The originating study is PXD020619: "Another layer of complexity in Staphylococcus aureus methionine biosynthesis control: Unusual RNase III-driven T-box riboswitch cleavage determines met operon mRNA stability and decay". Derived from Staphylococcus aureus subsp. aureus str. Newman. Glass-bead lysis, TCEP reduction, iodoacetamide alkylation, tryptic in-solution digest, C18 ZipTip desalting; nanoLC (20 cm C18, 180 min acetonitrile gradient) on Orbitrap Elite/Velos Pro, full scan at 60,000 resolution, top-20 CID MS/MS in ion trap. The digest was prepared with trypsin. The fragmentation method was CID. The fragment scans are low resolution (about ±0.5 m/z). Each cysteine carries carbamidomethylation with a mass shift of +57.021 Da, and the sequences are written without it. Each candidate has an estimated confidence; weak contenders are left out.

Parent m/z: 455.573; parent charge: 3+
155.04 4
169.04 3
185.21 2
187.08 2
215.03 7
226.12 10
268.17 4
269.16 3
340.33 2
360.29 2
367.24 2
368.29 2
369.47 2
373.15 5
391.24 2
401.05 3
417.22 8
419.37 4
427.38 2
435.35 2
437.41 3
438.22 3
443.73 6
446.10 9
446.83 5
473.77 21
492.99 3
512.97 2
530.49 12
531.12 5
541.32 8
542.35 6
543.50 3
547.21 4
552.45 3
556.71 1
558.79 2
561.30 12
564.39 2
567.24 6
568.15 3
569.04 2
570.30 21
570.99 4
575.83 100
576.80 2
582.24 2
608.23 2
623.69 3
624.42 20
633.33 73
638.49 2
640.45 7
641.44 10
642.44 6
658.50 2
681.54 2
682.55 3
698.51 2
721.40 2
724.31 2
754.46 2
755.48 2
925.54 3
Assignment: VDGFLNHQIDAK[Label:13C(6)15N(2)] (confidence 0.99)
Modified residues: a heavy SILAC label on K12; Calculated mass: 1363.6976 Da; Bonds covered: 8 of 11; Organism: Staphylococcus aureus; Precursor neutral mass: 1363.697 Da
Peak identities:
575.83,y10 2+
633.33,y11 2+
570.30,b10 2+
473.77,y8 2+
624.42,y11-H2O 2+
561.30,b10-H2O 2+
226.12,y2
417.22,y7 2+
215.03,b2
155.04,y1
547.21,y9 2+
187.08,a2
582.24,y5